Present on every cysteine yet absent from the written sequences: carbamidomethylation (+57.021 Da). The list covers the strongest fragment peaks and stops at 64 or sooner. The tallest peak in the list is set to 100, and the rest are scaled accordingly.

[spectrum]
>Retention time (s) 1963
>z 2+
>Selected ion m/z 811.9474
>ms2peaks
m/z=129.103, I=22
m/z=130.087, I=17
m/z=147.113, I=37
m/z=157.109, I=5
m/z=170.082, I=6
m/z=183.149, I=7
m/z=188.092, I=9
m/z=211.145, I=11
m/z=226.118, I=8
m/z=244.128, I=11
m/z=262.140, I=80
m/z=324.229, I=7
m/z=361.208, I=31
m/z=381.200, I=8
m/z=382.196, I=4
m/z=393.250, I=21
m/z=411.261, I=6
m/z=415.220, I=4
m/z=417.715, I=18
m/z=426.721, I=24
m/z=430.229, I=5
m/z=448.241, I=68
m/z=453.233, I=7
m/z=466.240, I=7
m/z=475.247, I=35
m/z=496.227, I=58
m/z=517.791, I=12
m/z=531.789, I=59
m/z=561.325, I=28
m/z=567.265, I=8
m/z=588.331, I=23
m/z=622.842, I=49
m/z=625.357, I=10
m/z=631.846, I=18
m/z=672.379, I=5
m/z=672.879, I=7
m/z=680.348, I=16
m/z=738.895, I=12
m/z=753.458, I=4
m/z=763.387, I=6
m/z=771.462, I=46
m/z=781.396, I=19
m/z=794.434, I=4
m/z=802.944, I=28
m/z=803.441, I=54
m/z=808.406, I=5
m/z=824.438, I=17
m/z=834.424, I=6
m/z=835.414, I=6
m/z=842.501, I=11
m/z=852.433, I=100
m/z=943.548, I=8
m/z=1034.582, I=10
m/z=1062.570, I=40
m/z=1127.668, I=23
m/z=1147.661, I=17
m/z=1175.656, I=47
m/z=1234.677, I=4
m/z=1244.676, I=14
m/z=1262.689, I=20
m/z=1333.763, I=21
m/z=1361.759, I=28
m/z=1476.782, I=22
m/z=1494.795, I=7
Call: RSHDALTAPLLSVDK
Confidence in the match: 0.99
Chemical formula: C70H119N21O23
Precursor mass error: +0.9 ppm
Explained intensity: 94%
Bonds covered: 12 of 14
Protein's organism: Photorhabdus laumondii
Order not shown by the fragments: R1-H3
Assigned peaks:
y1-18 129.10
y1-17 130.09
y1 147.11
int PL-28 183.15
int PL 211.15
y2-18 244.13
y2 262.14
int PLL 324.23
y3 361.21
b3 381.20
b7-18^2+ 382.20
int PLLS 411.26
int LSVD 415.22
b8-18^2+ 417.72
b8^2+ 426.72
y4-18 430.23
y4 448.24
b9-18^2+ 466.24
b9^2+ 475.25
b4 496.23
b10^2+ 531.79
y5 561.33
b5 567.27
b11^2+ 588.33
b12-18^2+ 622.84
int PLLSVD 625.36
b12^2+ 631.85
b13-18^2+ 672.38
b13-18^2+ M+1 672.88
b6 680.35
b14^2+ 738.90
y7-18 753.46
b7-18 763.39
y7 771.46
b7 781.40
precursor-18^2+ 802.94
precursor-17^2+ 803.44
a8 824.44
b8-18 834.42
b8-17 835.41
y8 842.50
b8 852.43
y9 943.55
a10 1034.58
b10 1062.57
y11 1127.67
a11 1147.66
b11 1175.66
a12 1234.68
b12-18 1244.68
b12 1262.69
a13 1333.76
b13 1361.76
b14 1476.78

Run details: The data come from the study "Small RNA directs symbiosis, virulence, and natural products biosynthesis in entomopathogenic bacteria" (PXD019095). Species of origin: Photorhabdus laumondii. Peptides were produced with trypsin as the protease. Acquisition instrument: Q Exactive.